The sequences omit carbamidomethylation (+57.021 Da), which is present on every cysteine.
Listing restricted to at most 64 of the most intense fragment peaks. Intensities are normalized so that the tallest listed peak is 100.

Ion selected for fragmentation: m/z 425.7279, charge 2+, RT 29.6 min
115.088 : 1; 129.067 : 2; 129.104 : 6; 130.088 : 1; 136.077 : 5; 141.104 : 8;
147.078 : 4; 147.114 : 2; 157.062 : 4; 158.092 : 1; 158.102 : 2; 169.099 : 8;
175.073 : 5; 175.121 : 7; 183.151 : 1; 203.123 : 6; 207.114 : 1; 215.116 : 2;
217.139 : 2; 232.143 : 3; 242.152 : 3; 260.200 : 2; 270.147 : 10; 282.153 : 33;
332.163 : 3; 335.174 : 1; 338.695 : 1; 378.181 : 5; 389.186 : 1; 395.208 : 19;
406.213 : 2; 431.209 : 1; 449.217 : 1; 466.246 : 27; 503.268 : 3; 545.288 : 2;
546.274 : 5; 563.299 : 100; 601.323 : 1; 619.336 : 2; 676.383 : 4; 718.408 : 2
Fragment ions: 175.121 y1 | 232.143 y2 | 395.208 y3 | 466.246 y4 | 563.299 y5 | 282.153 y5++ | 676.383 y6 | 338.695 y6++ | 175.073 b2 | 158.092 y1-NH3 | 215.116 y2-NH3 | 378.181 y3-NH3 | 449.217 y4-NH3 | 546.274 y5-NH3 | 157.062 b2-H2O | 270.147 b3-H2O | 147.078 a2 | 141.104 internal PA-CO | 169.099 internal PA | 332.163 internal PAY | 389.186 internal PAYG | 136.077 imm(Y)
Best match: SSLPAYGR
Confidence: secure
Other contenders: -
Mods: none; Error: +8.0 ppm; Share of listed intensity explained: 85%; Bond coverage: 6 of 7; Protein match: Dematin (DMTN, Q08495); Protein positions: 288-295; Taxon: Homo sapiens; Measured neutral mass: 849.441 Da; Residues the ladder does not order: none

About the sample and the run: The sample was taken from Homo sapiens. The data were collected using HCD fragmentation.